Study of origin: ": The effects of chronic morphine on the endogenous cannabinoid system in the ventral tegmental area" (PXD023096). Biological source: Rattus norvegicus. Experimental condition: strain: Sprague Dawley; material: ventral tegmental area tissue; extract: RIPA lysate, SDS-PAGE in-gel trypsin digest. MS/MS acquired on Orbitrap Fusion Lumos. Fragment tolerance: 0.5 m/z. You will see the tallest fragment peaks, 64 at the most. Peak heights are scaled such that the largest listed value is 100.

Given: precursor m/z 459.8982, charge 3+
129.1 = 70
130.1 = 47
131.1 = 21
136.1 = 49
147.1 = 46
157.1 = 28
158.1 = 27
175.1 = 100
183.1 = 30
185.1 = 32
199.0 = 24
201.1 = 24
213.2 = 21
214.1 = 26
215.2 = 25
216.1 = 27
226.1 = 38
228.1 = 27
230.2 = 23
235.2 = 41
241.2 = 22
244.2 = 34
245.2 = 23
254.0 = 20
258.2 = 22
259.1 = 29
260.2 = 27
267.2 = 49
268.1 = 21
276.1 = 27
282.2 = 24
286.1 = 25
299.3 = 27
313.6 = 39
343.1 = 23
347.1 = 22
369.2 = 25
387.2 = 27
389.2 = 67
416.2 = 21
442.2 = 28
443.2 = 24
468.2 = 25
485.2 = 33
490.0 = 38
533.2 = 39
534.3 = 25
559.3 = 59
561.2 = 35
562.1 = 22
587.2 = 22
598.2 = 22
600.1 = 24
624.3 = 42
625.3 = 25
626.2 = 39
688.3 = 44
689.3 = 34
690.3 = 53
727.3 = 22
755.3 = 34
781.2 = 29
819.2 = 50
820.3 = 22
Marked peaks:
175.1  y1
389.2  y3
559.3  y5
690.3  b6
819.2  b7
688.3  y6
490.0  b4
561.2  b5
259.1  y2-17
157.1  y1-18
442.2  y4-18
276.1  y2
228.1  b2
343.1  b3
820.3  b7 13C
Putative peptide: ARDM[+15.9949]AEEVAITR
Est. probability: 0.99
Elemental formula: C55H96N18O21S; Calculated monoisotopic mass: 1376.6718 Da; Precursor error: +0.7 ppm; Explained intensity: 30%; Bonds covered: 9 of 11; Species: Rattus norvegicus; Neutral mass: 1376.673 Da; Order not shown by the fragments: A1-R2, V8-A9